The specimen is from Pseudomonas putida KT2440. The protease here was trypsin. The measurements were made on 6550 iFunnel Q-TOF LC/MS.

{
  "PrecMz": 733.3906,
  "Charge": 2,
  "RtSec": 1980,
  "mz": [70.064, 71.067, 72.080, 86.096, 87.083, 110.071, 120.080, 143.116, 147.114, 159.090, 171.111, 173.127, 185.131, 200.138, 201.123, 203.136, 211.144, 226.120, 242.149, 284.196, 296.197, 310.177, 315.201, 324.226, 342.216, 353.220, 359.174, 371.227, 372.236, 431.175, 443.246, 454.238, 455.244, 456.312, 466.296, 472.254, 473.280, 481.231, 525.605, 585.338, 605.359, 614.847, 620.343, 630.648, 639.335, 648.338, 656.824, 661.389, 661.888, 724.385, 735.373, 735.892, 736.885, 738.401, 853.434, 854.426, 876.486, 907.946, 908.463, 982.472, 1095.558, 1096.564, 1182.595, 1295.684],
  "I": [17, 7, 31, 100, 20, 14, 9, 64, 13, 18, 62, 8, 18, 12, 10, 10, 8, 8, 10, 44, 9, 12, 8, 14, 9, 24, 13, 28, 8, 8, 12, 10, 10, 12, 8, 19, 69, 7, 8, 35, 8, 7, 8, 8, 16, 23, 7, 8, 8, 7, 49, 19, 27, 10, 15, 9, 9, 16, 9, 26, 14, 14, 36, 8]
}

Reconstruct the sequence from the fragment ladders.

The precursor is at m/z 733.3906, its charge is 2+, and its neutral mass is 1464.767 Da.

y ions read from the C-terminal end; the starting point is water plus a proton (19.018):
y1 147.114: +128.096 = K
y2 310.177: +163.063 = Y
y ion 639.335: +329.158 = a gap (residues unknown)
y ion 738.401: +99.066 = V
y ion 853.434: +115.033 = D
y ion 982.472: +129.038 = E
y ion 1095.558: +113.086 = L/I
y ion 1182.595: +87.037 = S
y ion 1295.684: +113.089 = L/I
Spacing between the final y ion and MH+: 170.09 = a mass that would fit A + V, or G + L/I

b ions, from the N-terminus, starting at a proton (1.007):
b2 171.111: +170.104 = a mass that would fit A + V, or G + L/I
b3 284.196: +113.085 = L/I
b4 371.227: +87.031 = S

So far the sequence reads [gap 170.104]LSLEDV[gap 329.158]YK, with masses in place of the unread parts. L = Leu or Ile.

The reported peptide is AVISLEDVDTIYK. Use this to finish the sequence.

170.104: AV, 170.106 by calculation
329.158: DTI, 329.159 by calculation
The peptide's calculated mass is 1464.771 Da.

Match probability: 0.99
Peak assignments: imm(V) at 72.080; imm(L/I) at 86.096; a2 at 143.116; y1 at 147.114; b2 at 171.111; IS-CO internal at 173.127; IS internal at 201.123; b3 at 284.196; y2 at 310.177; b4-H2O at 353.220; b4 at 371.227; DVDT internal at 431.175; b5-H2O at 466.296; y5 at 639.335; y11++ at 648.338; precursor-H2O++ at 724.385; y6 at 738.401; y7 at 853.434; y8 at 982.472; y9 at 1095.558; y9 iso1 at 1096.564; y10 at 1182.595; y11 at 1295.684